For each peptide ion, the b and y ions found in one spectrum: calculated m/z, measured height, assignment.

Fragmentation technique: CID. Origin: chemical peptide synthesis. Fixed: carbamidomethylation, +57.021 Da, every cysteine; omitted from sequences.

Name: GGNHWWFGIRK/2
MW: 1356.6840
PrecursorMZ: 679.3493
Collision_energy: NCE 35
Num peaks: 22
229.093 1 b3
303.214 12 y2
366.152 17 b4
416.298 3 y3
443.193 1 b7²⁺
473.319 28 y4
528.246 1 b9²⁺
552.231 38 b5
565.306 38 y8²⁺
606.297 74 b10²⁺
620.388 46 y5
622.328 13 y9²⁺
650.839 14 y10²⁺
738.311 27 b6
806.467 100 y6
885.379 21 b7
942.401 4 b8
992.547 72 y7
1055.485 16 b9
1129.605 4 y8
1211.586 4 b10
1243.648 1 y9

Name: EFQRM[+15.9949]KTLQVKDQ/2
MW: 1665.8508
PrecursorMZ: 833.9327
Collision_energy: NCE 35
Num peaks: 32
262.103 1 y2
277.118 1 b2
365.708 1 y6²⁺
390.198 11 y3
405.177 1 b3
416.232 1 y7²⁺
418.708 1 b6²⁺
469.232 1 b7²⁺
489.267 9 y4
525.774 1 b8²⁺
561.278 4 b4
589.803 2 b9²⁺
617.325 6 y5
631.848 1 y10²⁺
639.337 8 b10²⁺
695.877 3 y11²⁺
703.385 40 b11²⁺
708.313 2 b5
730.409 10 y6
760.898 100 b12²⁺
769.411 13 y12²⁺
836.408 1 b6
937.456 4 b7
959.552 2 y8
1050.540 12 b8
1106.587 2 y9
1178.599 12 b9
1262.688 1 y10
1277.667 13 b10
1390.747 1 y11
1405.762 1 b11
1520.789 1 b12

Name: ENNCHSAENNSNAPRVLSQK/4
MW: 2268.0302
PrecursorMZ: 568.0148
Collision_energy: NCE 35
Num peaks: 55
238.147 1 y4²⁺
244.093 4 b2
244.157 4 y6³⁺
275.171 1 y2
276.508 1 y7³⁺
300.187 1 y8³⁺
328.116 1 b5²⁺
338.201 1 y9³⁺
358.136 3 b3
362.203 3 y3
367.212 5 y10³⁺
371.632 1 b6²⁺
405.226 3 y11³⁺
407.151 2 b7²⁺
414.259 6 y7²⁺
443.241 11 y12³⁺
449.777 7 y8²⁺
471.672 5 b8²⁺
475.287 5 y4
486.255 12 y13³⁺
506.799 27 y9²⁺
528.694 2 b9²⁺
538.945 5 y15³⁺
550.315 72 y10²⁺
565.901 1 b15³⁺
574.356 1 y5
584.631 14 y16³⁺
585.715 2 b10²⁺
598.924 7 b16³⁺
607.336 69 y11²⁺
629.231 1 b11²⁺
636.619 1 b17³⁺
637.974 24 y17³⁺
664.357 100 y12²⁺
665.629 13 b18³⁺
675.989 34 y18³⁺
708.315 3 b19³⁺
714.003 5 y19³⁺
728.879 35 y13²⁺
742.257 1 b6
764.397 3 y14²⁺
807.913 3 y15²⁺
813.294 1 b7
827.510 1 y7
848.348 1 b15²⁺
876.443 1 y16²⁺
897.882 1 b16²⁺
898.547 1 y8
942.337 1 b8
954.424 1 b17²⁺
997.940 1 b18²⁺
1012.590 1 y9
1013.480 1 y18²⁺
1056.380 1 b9
1257.455 1 b11

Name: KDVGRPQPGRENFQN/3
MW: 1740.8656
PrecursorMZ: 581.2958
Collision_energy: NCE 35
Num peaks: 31
172.102 1 b3²⁺
244.129 2 b2
261.119 1 y2
278.664 1 b5²⁺
327.190 1 b6²⁺
343.198 1 b3
391.219 2 b7²⁺
400.219 1 b4
404.191 1 y6²⁺
408.188 1 y3
439.746 1 b8²⁺
468.257 1 b9²⁺
481.228 1 y8²⁺
546.307 2 b10²⁺
556.320 1 b5
593.784 1 y10²⁺
610.828 1 b11²⁺
651.273 1 y5
653.373 1 b6
667.850 2 b12²⁺
671.834 1 y11²⁺
700.345 9 y12²⁺
741.384 25 b13²⁺
749.879 35 y13²⁺
781.432 1 b7
807.374 100 y6
807.393 100 y14²⁺
864.396 1 y7
961.449 4 y8
1089.507 1 y9
1186.560 1 y10

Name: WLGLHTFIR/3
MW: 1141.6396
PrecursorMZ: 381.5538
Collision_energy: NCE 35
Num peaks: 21
175.119 1 y1
218.139 1 y3²⁺
268.663 3 y4²⁺
288.203 2 y2
300.171 14 b2
304.171 6 b5²⁺
337.193 4 y5²⁺
354.695 1 b6²⁺
357.192 1 b3
393.735 3 y6²⁺
422.245 100 y7²⁺
428.229 1 b7²⁺
435.271 3 y3
470.276 10 b4
478.787 28 y8²⁺
484.771 1 b8²⁺
536.319 7 y4
607.335 1 b5
673.378 1 y5
786.462 1 y6
843.484 1 y7